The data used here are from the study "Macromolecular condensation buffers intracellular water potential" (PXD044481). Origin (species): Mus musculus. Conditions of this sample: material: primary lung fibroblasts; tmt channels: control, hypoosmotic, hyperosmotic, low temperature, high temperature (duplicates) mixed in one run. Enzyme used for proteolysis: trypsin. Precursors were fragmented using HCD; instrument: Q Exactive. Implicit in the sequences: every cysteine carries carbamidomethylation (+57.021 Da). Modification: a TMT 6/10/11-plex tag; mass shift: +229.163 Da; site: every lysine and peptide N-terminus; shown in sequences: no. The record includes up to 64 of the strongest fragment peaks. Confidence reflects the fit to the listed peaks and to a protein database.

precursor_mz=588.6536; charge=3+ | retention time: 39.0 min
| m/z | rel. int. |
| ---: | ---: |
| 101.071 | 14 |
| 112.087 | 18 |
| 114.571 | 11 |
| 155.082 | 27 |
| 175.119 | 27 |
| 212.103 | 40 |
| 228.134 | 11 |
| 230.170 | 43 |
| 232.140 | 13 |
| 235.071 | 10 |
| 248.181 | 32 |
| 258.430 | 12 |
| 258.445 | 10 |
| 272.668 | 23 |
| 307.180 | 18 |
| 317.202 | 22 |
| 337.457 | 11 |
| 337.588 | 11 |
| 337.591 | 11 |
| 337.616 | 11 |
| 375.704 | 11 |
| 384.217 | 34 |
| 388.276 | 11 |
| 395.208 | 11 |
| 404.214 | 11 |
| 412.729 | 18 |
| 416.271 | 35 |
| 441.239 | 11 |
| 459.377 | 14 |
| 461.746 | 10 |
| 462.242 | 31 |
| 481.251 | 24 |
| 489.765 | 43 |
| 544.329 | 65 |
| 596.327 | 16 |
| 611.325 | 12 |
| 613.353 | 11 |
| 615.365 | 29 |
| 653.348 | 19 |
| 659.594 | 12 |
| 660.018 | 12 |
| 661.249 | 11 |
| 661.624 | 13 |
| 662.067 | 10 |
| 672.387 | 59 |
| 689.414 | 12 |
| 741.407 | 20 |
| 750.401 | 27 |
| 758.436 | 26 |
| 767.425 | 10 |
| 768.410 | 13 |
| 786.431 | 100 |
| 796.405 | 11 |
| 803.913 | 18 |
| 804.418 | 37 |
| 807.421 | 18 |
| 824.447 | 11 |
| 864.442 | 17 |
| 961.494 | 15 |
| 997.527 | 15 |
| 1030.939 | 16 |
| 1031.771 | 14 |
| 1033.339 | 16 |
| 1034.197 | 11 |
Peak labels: 101.071 -> Imm-Q; 112.087 -> Imm-R-NH3; 155.082 -> internal PG; 175.119 -> y1; 212.103 -> internal NP; 228.134 -> internal VQ; 230.170 -> tag ion; 232.140 -> y2; 307.180 -> y6^2+; 317.202 -> b1; 375.704 -> y8-NH3^2+; 384.217 -> y8^2+; 388.276 -> a2; 404.214 -> y9-NH3^2+; 412.729 -> y9^2+; 416.271 -> b2; 441.239 -> y10^2+; 481.251 -> y11-NH3^2+; 489.765 -> y11^2+; 544.329 -> b3; 596.327 -> y6-NH3; 613.353 -> y6; 615.365 -> b4; 653.348 -> y7-NH3; 672.387 -> b5; 750.401 -> y8-NH3; 758.436 -> a6; 767.425 -> y8; 786.431 -> b6; 807.421 -> y9-NH3; 824.447 -> y9; 864.442 -> y10-NH3; 961.494 -> y11-NH3; 997.527 -> b9
Peptide matches:
* SVQAGNPGGPGPGGR[Methyl]GR: medium, 70%
* another sequence or form: very low, 30%
Measured neutral mass: 1762.939 Da